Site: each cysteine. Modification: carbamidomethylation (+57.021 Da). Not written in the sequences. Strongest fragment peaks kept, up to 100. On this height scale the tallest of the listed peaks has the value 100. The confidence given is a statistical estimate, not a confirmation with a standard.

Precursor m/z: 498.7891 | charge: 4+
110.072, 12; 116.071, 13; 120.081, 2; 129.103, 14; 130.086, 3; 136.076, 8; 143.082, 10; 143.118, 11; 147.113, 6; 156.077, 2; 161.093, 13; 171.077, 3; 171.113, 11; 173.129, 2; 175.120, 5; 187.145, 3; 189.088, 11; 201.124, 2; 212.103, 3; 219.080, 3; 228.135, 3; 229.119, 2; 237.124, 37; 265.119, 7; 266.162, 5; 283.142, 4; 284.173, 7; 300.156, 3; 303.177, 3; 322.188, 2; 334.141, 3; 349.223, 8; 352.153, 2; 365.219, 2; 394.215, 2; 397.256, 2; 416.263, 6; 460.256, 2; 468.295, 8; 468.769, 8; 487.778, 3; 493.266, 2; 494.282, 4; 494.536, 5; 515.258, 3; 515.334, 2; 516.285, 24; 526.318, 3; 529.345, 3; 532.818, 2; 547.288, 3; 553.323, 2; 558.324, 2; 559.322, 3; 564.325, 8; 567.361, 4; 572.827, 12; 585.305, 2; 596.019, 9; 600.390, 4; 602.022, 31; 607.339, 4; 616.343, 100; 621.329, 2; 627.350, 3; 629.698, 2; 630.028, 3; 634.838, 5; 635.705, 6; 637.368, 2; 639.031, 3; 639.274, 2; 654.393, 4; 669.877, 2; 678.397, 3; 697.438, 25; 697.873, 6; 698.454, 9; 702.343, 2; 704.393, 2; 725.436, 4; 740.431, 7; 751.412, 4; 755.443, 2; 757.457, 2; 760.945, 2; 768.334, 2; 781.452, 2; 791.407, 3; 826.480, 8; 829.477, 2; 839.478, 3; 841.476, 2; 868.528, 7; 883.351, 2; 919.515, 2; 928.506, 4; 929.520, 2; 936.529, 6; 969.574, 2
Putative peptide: STIDRELLKPNASVALHK
Reliability: firm
Close rivals: none
Mods: none; Formula: C87H150N26O27; Mass error: +5.5 ppm; Organism: Homo sapiens; Observed mass: 1991.127 Da; Order not fixed by the main ion series: D4-E6
Marked peaks: 110.07 imm(H); 129.10 y1-H2O; 130.09 y1-NH3; 147.11 y1; 161.09 a2; 171.08 b2-H2O; 189.09 b2; 266.16 y2-H2O; 283.14 internal PNA; 284.17 y2; 322.19 internal ALH; 397.26 y3; 460.26 y9-NH3²⁺; 468.30 y4; 468.77 y9²⁺; 494.28 precursor-H2O⁴⁺; 494.54 precursor-NH3⁴⁺; 532.82 y10²⁺; 564.33 y15³⁺; 567.36 y5; 602.02 y16³⁺; 635.71 y17³⁺; 637.37 y6-NH3; 654.39 y6; 669.88 b12²⁺; 702.34 b6; 704.39 b13-H2O²⁺; 725.44 y7; 839.48 y8; 919.52 y9-NH3; 928.51 b8; 936.53 y9

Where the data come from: Sample species: Homo sapiens. Fragmentation method: HCD.